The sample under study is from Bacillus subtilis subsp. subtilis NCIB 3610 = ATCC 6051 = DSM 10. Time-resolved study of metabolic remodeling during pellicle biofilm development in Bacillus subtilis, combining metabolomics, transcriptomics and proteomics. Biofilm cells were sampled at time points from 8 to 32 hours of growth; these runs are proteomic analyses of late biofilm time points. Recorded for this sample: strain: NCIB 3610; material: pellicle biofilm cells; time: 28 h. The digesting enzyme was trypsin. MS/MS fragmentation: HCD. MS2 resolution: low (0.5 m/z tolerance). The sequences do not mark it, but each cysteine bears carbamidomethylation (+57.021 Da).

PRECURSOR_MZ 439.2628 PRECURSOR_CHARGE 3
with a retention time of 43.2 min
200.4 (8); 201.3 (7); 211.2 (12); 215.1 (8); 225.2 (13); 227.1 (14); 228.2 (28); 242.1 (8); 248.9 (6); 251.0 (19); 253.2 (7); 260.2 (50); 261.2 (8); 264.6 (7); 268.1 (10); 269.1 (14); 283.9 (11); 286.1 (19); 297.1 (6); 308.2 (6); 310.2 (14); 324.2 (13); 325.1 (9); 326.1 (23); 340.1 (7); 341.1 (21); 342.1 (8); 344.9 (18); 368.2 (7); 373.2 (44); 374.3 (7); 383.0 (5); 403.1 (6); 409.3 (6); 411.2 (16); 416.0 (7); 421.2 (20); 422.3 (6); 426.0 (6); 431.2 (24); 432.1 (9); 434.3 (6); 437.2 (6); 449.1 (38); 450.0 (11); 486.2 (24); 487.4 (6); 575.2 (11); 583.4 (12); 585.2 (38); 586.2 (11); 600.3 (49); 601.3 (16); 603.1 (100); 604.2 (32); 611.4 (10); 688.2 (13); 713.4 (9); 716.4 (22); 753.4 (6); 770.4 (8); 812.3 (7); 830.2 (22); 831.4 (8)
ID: ERYPGLNIILK [99%]
Theoretical neutral mass: 1314.7660 Da
Bond coverage: 9 of 10
Source protein: Adenosine 5'-phosphosulfate reductase 1 (cysH, P94498)
Protein's organism: Bacillus subtilis
Observed mass: 1314.767 Da
Residues the ladder does not order: E1-R2
Fragment matches: 225.2 -> b_3++ | 242.1 -> y_2-H2O | 260.2 -> y_2 | 268.1 -> b_2-H2O | 269.1 -> b_2-NH3 | 286.1 -> b_2 | 373.2 -> y_3 | 374.3 -> y_3 isotope | 421.2 -> a_3 | 431.2 -> b_3-H2O | 434.3 -> y_8++ | 449.1 -> b_3 | 450.0 -> b_3 isotope | 486.2 -> y_4 | 487.4 -> y_4 isotope | 585.2 -> b_10++ | 600.3 -> y_5 | 601.3 -> y_5 isotope | 603.1 -> b_5 | 604.2 -> b_5 isotope | 713.4 -> y_6 | 716.4 -> b_6 | 770.4 -> y_7 | 812.3 -> b_7-H2O | 830.2 -> b_7 | 831.4 -> b_7 isotope